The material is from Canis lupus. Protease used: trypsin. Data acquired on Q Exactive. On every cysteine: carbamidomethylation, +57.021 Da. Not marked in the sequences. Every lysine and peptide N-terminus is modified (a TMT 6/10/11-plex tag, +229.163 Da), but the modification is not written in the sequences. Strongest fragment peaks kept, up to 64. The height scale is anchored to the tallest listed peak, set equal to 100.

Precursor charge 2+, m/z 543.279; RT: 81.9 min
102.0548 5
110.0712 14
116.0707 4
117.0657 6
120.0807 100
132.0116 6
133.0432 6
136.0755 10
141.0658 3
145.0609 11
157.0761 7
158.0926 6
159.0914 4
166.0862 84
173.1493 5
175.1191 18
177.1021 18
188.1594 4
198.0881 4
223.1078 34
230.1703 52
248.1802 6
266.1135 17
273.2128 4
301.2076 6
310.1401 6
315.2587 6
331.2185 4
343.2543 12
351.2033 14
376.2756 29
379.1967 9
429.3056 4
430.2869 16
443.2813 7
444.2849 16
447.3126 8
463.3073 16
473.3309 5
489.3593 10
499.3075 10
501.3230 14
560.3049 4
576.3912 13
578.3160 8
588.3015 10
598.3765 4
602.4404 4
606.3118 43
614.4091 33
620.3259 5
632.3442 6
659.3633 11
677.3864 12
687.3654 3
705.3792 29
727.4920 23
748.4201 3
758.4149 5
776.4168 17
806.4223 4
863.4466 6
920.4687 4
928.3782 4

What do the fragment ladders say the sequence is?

The precursor has m/z 543.279 and charge 2+, which gives a neutral mass of 1084.543 Da.

y ladder, starting at 19.018 for water plus a proton, read from the C-terminus:
y1 166.0862: +147.0684 = F
y2 223.1078: +57.0216 = G
y3 310.1401: +87.0323 = S
From the final y ion to the whole peptide (MH+): 775.41 = an unresolved gap

b ladder (N-terminus first), start = proton (1.007):
b1 343.2543: +342.2470 = L/I with the terminal +229.16
b2 430.2869: +87.0326 = S
b(n) 776.4168: +346.1299 = a gap (could be C(+57.02) + W, in either order)
b(n) 863.4466: +87.0298 = S
b(n) 920.4687: +57.0221 = G
Last b ion to whole peptide (MH+, less water): 147.07 = F

Result: LS{346.1299}SGF, incomplete where a mass is shown. L = Leu or Ile.

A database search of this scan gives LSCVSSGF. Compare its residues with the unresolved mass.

- C[Carbamidomethyl]VS: calculated 346.131, observed 346.1299
The peptide's calculated mass is 1084.543 Da.

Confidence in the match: probable, 95%
Assigned peaks: {"120.08": "F immonium", "133.04": "C(cam) immonium", "166.09": "y1", "223.11": "y2", "230.17": "whole tag", "310.14": "y3", "315.26": "a1", "343.25": "b1", "430.29": "b2", "748.42": "a5", "776.42": "b5", "863.45": "b6", "920.47": "b7"}